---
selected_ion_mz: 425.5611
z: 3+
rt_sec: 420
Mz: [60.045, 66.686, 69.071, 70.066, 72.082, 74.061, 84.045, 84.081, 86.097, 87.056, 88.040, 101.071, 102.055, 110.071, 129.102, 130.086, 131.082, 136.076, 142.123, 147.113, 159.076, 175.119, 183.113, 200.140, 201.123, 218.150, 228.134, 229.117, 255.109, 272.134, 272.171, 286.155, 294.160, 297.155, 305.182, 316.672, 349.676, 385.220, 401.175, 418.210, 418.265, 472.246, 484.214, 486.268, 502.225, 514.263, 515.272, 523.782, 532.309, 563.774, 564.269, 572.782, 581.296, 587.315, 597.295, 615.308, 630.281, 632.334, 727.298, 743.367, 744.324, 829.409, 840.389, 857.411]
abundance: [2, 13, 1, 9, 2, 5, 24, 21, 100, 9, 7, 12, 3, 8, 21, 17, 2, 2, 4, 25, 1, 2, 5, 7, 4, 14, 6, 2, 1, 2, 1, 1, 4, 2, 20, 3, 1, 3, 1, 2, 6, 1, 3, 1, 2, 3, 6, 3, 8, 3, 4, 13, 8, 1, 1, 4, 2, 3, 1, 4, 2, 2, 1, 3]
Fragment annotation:
147.113: y1+
74.061: y1++
218.150: y2+
305.182: y3+
418.265: y4+
532.309: y5+
523.782: y9++
581.296: y10++
229.117: b2+
385.220: b3+
514.263: b4+
615.308: b5+
743.367: b6+
857.411: b7+
129.102: y1-H2O+
130.086: y1-NH3+
200.140: y2-H2O+
572.782: y10-NH3++
597.295: b5-H2O+
840.389: b7-NH3+
201.123: a2+
486.268: a4+
587.315: a5+
131.082: internal SA-CO
159.076: internal SA
228.134: internal NL
272.134: internal DR
401.175: internal DRE
502.225: internal DRET
60.045: S immonium
84.045: E-H2O immonium
84.081: K-NH3 immonium
86.097: L/I immonium
87.056: N immonium
88.040: D immonium
101.071: Q immonium
102.055: E immonium
Top candidate: LDRETQNLSAK (confidence 99%)
Modified residues: none; Monoisotopic mass: 1273.6626 Da; Precursor mass error: -0.9 ppm; Matched intensity: 81%; Backbone bonds with an ion: 10 of 10; From protein: Uncharacterized protein (MXAN_3776, Q1D5W5); Residues: 37-47; Taxon: Myxococcus xanthus; Observed mass: 1273.661 Da; Order not shown by the fragments: none

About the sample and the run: Organism of origin: Myxococcus xanthus DK 1622. Conditions of this sample: strain: DK1622 derivative. Protease: trypsin. These spectra were measured on Q Exactive.